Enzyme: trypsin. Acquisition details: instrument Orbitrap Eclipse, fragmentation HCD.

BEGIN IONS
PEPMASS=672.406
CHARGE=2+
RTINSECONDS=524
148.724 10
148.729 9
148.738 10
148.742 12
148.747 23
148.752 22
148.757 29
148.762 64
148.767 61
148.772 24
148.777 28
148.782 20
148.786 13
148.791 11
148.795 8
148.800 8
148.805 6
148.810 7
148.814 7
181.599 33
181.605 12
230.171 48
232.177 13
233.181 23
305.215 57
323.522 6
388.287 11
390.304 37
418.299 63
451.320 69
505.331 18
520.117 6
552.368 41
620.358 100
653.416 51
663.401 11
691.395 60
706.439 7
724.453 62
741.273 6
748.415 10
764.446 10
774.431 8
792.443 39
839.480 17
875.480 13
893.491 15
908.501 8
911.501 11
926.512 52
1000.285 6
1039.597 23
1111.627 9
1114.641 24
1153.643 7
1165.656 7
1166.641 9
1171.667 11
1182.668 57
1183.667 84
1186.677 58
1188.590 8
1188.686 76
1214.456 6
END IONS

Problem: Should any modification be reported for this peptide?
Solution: Yes, specifically a TMTpro tag on the N-terminus and a TMTpro tag on K7.

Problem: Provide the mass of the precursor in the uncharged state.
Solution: The expression (m/z − 1.00728) × 2 evaluates to 1342.797 Da.

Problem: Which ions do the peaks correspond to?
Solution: y1 +K(tmtpro) (451.320) | y2 +T (552.368) | y3 +T (653.416) | y4 +A (724.453) | y5 +D (839.480) | y6 +S (926.512) | b1 +(tmtpro)-L (418.299) | b2 +S (505.331) | b3 +D (620.358) | b4 +A (691.395) | b5 +T (792.443) | b6 +T (893.491) | y4-H2O (706.439) | y6-H2O (908.501) | b5-H2O (774.431) | b6-H2O (875.480) | a1 (390.304) | a5 (764.446) | precursor-H2O^2 (663.401) | intact tag (305.215)

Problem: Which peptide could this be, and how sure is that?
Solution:
  (tmtpro)-LSDATTK(tmtpro) [99%]

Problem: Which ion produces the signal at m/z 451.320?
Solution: m/z 451.320 is due to y1, that is, the last residue (K), charge 1+.